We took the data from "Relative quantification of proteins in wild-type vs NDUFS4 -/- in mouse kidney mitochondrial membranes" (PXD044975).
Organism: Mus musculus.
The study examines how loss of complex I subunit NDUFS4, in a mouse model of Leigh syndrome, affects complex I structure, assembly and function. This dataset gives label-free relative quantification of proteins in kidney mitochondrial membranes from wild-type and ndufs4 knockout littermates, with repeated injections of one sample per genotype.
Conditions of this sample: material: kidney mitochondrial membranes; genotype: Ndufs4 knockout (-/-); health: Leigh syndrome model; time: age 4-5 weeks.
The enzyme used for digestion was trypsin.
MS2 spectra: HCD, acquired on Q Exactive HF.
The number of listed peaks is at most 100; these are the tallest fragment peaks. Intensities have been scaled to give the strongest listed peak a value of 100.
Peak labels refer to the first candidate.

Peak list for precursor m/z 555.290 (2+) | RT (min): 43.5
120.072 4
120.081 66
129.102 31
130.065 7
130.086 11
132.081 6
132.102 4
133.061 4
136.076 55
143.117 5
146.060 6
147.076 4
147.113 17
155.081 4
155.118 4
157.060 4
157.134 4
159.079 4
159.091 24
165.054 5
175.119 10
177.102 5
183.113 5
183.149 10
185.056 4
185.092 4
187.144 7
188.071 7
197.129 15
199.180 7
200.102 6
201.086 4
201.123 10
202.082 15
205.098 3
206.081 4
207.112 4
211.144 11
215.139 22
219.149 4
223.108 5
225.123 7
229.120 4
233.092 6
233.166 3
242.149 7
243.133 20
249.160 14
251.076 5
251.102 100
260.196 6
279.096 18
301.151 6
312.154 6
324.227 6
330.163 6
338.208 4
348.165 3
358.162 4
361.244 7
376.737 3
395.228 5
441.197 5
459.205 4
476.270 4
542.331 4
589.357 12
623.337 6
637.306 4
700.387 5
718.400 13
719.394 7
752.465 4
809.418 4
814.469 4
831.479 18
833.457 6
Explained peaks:
  147.113 y1 +K
  260.196 y2 +I
  361.244 y3 +T
  476.270 y4 +D
  589.357 y5 +L
  718.400 y6 +E
  831.479 y7 +L
  279.096 b2 +DY
  129.102 y1-H2O
  130.086 y1-NH3
  700.387 y6-H2O
  251.102 a2
  312.154 internal LDT-H2O
  330.163 internal LDT
  358.162 internal ELD
  459.205 internal ELDT
  136.076 Imm-Y
Matches:
  DYLELDTIK 0.99
Mods: none
Molecular formula: C50H80N10O18
Taxon: Mus musculus
Observed mass: 1108.565 Da
Cleavage: one end was not made by the enzyme